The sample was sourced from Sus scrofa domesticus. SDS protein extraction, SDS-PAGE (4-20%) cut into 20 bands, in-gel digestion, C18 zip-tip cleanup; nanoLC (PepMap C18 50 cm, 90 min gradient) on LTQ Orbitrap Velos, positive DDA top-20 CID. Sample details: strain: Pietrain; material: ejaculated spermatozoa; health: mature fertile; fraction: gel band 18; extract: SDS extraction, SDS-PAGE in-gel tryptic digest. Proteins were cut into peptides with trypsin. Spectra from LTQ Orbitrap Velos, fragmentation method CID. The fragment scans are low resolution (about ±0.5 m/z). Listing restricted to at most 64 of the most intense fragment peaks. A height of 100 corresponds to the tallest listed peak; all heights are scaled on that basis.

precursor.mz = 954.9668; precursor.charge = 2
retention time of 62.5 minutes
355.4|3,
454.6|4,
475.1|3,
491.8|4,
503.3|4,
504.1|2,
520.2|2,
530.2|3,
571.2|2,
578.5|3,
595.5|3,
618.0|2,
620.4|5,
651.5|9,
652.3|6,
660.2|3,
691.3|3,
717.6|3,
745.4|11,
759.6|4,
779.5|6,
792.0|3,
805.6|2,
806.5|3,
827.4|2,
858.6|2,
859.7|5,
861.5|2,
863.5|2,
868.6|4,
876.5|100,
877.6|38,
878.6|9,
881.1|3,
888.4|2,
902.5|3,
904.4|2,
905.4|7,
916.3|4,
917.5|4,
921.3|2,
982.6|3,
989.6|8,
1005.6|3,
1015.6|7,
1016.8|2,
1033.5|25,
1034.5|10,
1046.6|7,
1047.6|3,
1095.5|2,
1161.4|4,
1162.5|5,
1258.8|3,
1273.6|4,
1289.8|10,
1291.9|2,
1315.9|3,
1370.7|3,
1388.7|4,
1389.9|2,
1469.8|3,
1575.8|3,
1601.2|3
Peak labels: y(6)+ = 651.5, y(8)+ = 779.5, y(9)+ = 876.5, y(10)+ = 989.6, y(11)+ = 1046.6, y(13)+ = 1289.8, y(14)+ = 1388.7, y(15)++ = 759.6, b(5)+ = 620.4, b(7)+ = 863.5, b(9)+ = 1033.5, b(12)+ = 1258.8, b(13)+ = 1315.9, b(4)-H2O+ = 503.3, b(8)-H2O+ = 902.5, b(9)-H2O+ = 1015.6, b(15)-NH3+ = 1575.8, y(9)+ isotope = 877.6, b(9)-H2O+ isotope = 1016.8, b(9)+ isotope = 1034.5, y(11)+ isotope = 1047.6
Candidate: EYVEVQDGLPGAGNYGKL
Reliability: firm
Other possibilities: n/a
Modifications: none
Chemical formula: C85H129N21O29
Calculated monoisotopic mass: 1907.9265 Da
Mass error: -3.9 ppm
Share of listed intensity explained: 64%
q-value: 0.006
Precursor neutral mass: 1907.919 Da
Termini: one end was not made by the enzyme
Order taken from the database: E1-V3, Q6-D7, G11-A12, N14-L18